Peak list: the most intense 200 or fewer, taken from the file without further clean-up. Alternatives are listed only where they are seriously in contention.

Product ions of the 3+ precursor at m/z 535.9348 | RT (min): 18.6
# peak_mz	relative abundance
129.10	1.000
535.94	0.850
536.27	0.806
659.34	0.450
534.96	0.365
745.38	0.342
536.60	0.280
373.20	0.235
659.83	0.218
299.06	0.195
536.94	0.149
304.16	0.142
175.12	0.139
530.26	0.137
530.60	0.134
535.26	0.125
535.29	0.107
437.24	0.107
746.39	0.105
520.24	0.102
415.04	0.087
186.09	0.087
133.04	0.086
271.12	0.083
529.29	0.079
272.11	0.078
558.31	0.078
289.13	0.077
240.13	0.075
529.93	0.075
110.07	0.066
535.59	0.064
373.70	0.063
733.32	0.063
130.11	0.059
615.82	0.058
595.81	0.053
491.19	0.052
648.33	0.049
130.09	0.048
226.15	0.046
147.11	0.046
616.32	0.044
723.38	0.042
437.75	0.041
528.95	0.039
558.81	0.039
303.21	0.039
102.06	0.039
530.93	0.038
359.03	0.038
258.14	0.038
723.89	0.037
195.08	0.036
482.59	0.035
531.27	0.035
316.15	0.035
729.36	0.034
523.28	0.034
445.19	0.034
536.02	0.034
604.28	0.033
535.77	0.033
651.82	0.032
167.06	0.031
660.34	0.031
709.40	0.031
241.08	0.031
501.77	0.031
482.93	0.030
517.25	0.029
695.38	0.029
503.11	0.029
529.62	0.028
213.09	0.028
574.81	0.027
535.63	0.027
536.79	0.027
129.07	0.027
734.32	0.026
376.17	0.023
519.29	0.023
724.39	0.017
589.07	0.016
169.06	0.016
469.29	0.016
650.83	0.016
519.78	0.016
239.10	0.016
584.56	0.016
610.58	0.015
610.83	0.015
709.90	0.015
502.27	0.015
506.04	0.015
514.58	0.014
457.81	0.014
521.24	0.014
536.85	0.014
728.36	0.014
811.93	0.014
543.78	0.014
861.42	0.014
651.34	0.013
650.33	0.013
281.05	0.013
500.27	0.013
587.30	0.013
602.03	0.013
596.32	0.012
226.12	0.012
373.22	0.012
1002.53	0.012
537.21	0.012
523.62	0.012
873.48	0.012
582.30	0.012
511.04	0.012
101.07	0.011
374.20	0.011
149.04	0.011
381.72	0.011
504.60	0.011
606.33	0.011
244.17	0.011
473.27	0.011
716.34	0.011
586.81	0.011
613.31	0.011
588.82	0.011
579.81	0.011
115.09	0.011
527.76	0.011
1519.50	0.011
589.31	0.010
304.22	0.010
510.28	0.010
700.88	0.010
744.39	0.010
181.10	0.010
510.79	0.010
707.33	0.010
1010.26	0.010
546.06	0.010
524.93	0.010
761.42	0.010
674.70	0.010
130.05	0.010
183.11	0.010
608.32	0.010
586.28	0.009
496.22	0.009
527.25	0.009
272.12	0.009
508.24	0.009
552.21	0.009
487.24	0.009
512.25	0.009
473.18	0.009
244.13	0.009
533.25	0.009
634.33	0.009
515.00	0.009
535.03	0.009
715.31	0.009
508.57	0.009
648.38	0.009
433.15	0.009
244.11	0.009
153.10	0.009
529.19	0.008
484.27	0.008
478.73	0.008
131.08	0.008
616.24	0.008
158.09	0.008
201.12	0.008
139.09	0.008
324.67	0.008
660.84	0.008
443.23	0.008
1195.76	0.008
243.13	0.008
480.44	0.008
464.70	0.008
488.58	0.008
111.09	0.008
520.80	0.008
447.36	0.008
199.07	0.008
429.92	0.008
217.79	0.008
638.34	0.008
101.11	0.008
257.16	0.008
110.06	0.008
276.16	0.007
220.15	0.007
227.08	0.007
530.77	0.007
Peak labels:
mz,ion
175.12,y1
304.16,y2
520.24,y4
648.33,y5
324.67,y5 2+
745.38,y6
373.20,y6 2+
873.48,y7
437.24,y7 2+
1002.53,y8
501.77,y8 2+
558.31,y9 2+
615.82,y10 2+
659.34,y11 2+
723.38,y12 2+
482.59,y12 3+
289.13,b2
376.17,b3
491.19,b4
604.28,b5
733.32,b6
861.42,b7
543.78,b9 2+
587.30,b10 2+
651.82,b11 2+
716.34,b12 2+
158.09,y1-NH3
728.36,y6-NH3
650.33,y11-H2O 2+
271.12,b2-H2O
272.11,b2-NH3
473.18,b4-H2O
715.31,b6-H2O
133.04,a1
529.93,p-H2O 3+
530.26,p-NH3 3+
535.94,p 3+
226.15,KP internal
240.13,EK-H2O internal
243.13,IE internal
258.14,EK internal
316.15,SDI internal
445.19,SDIE internal
101.11,imm(K)
102.06,imm(E)
272.12,b2-H2O 13C
373.70,y6 2+ 13C
374.20,y6 2+ 13C2
437.75,y7 2+ 13C
482.93,y12 3+ 13C
502.27,y8 2+ 13C
521.24,y4 13C
530.60,p-NH3 3+ 13C
530.93,p-NH3 3+ 13C2
531.27,p-NH3 3+ 13C3
536.27,p 3+ 13C
536.60,p 3+ 13C2
536.94,p 3+ 13C3
558.81,y9 2+ 13C
616.32,y10 2+ 13C
650.83,y11-H2O 2+ 13C
659.83,y11 2+ 13C
660.34,y11 2+ 13C2
660.84,y11 2+ 13C3
723.89,y12 2+ 13C
724.39,y12 2+ 13C2
734.32,b6 13C
746.39,y6 13C
Top candidate: C(cam)KSDIEKPKSEER, high, 99%
Mods: carbamidomethylation on C1; Calculated monoisotopic mass: 1604.7828 Da; Share of listed intensity explained: 60%; Backbone bonds with an ion: 12 of 12; Protein match: Zinc finger CCHC domain-containing protein 7 (ZCCHC7, Q8N3Z6); Location: 133-145; Organism: Homo sapiens; Observed mass: 1604.783 Da

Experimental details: Species: Homo sapiens. Conditions of this sample: strain: K562; material: nuclear fraction; extract: total protein; method: nanoLC-MS/MS Q Exactive Plus, data-dependent. Enzyme: trypsin. The data were collected using HCD fragmentation.